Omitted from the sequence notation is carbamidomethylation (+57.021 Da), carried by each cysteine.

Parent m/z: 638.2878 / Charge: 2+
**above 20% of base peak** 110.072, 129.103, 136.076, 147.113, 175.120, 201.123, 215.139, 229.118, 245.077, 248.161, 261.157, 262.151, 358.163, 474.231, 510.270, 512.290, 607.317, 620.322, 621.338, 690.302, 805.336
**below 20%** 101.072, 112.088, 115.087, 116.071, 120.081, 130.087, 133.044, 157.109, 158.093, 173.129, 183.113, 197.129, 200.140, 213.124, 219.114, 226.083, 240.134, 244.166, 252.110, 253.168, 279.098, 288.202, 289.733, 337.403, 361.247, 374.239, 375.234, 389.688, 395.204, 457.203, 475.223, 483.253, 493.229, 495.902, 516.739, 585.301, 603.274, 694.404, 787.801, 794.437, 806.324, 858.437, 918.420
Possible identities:
- LDEIDSEPDSR	0.99
Molecular formula: C51H82N14O24
Precursor mass error: -1.2 ppm
Share of listed intensity explained: 34%
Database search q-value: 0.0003
Source protein: Bud site selection protein 7 (NCU04511, Q7RY52)
Position in protein: 370-380
Order not fixed by the main ion series: L1-D2, P8-D9
What each peak is:
- y2, 262.151
- y1, 175.120
- b2, 229.118
- b3, 358.163
- y7, 805.336
- a2, 201.123
- y4, 474.231
- y6, 690.302
- Imm-R-NH3, 112.088
- y8, 918.420
- y1-NH3, 158.093
- y1-H2O, 157.109
- y5, 603.274
- y4-NH3, 457.203

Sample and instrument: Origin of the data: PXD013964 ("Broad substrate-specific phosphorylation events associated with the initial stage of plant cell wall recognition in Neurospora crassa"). This one is from Neurospora crassa. Experimental condition: strain: FGSC 2489; genotype: wild type; medium: Vogel's salts, pre-grown on 2% sucrose; treatment: D-xylose; dose: 2 mM; time: 2 minute. The proteins were cleaved with trypsin. The measurements were made on Q Exactive.